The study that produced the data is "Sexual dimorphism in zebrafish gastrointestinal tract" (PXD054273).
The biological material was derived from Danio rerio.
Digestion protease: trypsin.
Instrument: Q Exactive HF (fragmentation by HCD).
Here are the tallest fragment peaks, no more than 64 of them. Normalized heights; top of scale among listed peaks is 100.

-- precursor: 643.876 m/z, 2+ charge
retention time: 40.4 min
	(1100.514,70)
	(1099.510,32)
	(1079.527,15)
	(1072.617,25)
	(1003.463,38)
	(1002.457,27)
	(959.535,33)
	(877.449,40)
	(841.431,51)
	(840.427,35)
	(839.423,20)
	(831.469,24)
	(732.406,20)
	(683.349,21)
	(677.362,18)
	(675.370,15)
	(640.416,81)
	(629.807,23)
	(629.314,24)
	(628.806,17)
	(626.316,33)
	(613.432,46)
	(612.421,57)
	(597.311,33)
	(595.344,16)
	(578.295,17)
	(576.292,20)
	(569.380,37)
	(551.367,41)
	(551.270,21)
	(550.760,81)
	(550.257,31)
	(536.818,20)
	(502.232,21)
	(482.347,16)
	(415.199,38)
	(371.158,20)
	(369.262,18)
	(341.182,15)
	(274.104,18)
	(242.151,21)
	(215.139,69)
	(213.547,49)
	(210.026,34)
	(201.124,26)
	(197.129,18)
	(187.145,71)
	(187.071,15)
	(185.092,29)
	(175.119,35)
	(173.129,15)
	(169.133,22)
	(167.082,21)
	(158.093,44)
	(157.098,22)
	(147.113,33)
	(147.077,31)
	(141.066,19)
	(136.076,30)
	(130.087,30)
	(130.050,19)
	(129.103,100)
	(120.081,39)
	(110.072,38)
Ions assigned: 110.07 is immonium H | 129.10 is y1-H2O | 130.09 is y1-NH3 | 136.08 is immonium Y | 147.11 is y1 | 187.15 is a2 | 197.13 is b2-H2O | 201.12 is y2-NH3 | 215.14 is b2 | 536.82 is y9^2 | 595.34 is y5 | 732.41 is y6 | 831.47 is y7 | 959.54 is y8 | 1072.62 is y9
Best candidate: TLIQVHYLTAK
Assignment confidence: 0.99
Other contenders: -
PTMs: none | Theoretical neutral mass: 1285.7394 Da | Matched intensity: 27% | Protein's organism: Danio rerio | Stretches of unproven order: T1-L2, Y7-A10